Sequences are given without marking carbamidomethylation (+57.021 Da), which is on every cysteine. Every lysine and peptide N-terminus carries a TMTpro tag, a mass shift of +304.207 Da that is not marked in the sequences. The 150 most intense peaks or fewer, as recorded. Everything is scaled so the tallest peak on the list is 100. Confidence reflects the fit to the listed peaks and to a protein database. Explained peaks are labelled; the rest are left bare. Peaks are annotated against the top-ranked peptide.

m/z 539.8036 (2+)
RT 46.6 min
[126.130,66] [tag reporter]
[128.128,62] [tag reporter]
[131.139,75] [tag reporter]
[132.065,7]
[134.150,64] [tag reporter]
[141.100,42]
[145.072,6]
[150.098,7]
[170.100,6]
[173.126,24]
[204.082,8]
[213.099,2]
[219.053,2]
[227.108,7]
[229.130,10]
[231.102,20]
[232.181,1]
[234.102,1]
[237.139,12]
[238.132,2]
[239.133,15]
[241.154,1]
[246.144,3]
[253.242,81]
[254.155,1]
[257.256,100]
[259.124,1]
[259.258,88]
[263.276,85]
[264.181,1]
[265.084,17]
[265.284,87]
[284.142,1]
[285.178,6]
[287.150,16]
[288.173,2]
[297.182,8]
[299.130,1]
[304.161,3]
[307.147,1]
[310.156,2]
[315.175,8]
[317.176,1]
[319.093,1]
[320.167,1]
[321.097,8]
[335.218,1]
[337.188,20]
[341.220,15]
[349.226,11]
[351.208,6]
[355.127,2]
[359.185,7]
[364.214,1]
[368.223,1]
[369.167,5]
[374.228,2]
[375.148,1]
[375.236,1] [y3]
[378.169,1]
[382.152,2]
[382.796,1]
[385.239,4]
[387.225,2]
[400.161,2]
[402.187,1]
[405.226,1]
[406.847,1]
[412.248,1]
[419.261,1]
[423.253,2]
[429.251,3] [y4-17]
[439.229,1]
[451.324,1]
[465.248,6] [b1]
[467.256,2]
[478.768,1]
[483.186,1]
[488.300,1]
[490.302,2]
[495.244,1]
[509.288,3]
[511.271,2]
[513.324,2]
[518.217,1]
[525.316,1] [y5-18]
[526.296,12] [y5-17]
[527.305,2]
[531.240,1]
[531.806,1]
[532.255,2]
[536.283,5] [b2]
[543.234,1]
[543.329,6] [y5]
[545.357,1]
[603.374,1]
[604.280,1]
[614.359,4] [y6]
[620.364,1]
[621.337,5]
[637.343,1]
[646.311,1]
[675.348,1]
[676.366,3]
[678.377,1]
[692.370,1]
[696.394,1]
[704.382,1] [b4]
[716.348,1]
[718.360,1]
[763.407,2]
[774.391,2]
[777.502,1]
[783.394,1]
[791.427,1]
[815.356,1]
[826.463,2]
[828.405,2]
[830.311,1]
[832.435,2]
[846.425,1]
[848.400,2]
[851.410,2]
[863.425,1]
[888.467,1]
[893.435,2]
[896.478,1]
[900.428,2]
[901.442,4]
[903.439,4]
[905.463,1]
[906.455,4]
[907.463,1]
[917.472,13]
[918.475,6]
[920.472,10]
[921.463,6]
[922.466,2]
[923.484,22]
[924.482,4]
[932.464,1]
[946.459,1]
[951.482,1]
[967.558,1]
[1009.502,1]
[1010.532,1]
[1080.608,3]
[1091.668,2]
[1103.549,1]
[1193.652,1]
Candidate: CAPASIR 70%
Observed mass: 1077.593 Da

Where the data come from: The analysed material came from Cricetulus griseus. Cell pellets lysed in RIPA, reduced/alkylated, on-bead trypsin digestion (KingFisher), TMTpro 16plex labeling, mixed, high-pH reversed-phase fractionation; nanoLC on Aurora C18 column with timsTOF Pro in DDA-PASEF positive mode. The sample: run type: fraction series; strain: CHO-K1 GS; material: cells; extract: tryptic peptides, high pH reversed-phase fraction; fraction: fraction 2. Cleaved with trypsin. Instrument: timsTOF Pro.